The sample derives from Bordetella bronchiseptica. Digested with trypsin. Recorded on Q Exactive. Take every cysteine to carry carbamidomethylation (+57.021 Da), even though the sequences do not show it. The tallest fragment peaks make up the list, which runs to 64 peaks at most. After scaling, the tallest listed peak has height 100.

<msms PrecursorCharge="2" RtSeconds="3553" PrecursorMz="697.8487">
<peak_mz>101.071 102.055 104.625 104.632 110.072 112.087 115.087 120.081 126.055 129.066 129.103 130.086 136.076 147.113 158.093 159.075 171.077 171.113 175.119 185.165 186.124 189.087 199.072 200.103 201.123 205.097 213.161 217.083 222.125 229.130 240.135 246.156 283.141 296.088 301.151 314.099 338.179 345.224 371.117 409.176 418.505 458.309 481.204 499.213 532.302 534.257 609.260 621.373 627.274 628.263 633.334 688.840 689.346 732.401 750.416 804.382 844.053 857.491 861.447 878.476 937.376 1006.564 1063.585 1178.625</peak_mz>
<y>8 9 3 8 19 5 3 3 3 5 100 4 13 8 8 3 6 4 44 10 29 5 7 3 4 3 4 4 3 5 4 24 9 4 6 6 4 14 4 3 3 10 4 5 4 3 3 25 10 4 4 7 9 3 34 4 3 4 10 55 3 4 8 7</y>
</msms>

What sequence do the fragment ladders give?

Neutral precursor mass: 1393.683 Da, from m/z 697.8487 at charge 2+.

In the y series, reading runs from the C-terminus and begins at water plus a proton (19.018):
y1 175.119: +156.101 = R
y2 246.156: +71.037 = A
y3 345.224: +99.068 = V
y4 458.309: +113.085 = L/I
y5 621.373: +163.064 = Y
y6 750.416: +129.043 = E
y7 878.476: +128.060 = Q
y8 1006.564: +128.088 = K
y9 1063.585: +57.021 = G
y10 1178.625: +115.040 = D
Subtract the last y ion from the whole peptide (MH+): 216.07 = maybe D + T, or E + S; order not shown

These steps get as far as <216.07>DGKQEYLVAR, leaving the gaps open. Any L could be I.

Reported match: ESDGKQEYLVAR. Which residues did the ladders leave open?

216.07 Da is ES, whose residues add up to 216.075.
Whole peptide: calculated 1393.684 Da, measured 1393.683.

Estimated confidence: 0.99
Interpreted peaks: 101.071 (imm(Q)), 102.055 (a1), 112.087 (imm(R-NH3)), 136.076 (imm(Y)), 158.093 (y1-NH3), 171.113 (int(VA)), 175.119 (y1), 185.165 (int(LV-CO)), 186.124 (int(GK)), 189.087 (a2), 199.072 (b2-H2O), 213.161 (int(LV)), 217.083 (b2), 229.130 (y2-NH3), 246.156 (y2), 301.151 (int(DGK)), 314.099 (b3-H2O), 345.224 (y3), 371.117 (b4-H2O), 458.309 (y4), 499.213 (b5-H2O), 532.302 (y9++), 534.257 (int(QEYL)), 621.373 (y5), 627.274 (b6-H2O), 628.263 (b6-NH3), 633.334 (y11++), 688.840 (prec-H2O++), 689.346 (prec-NH3++), 732.401 (y6-H2O), 750.416 (y6), 861.447 (y7-NH3), 878.476 (y7), 1006.564 (y8), 1063.585 (y9), 1178.625 (y10)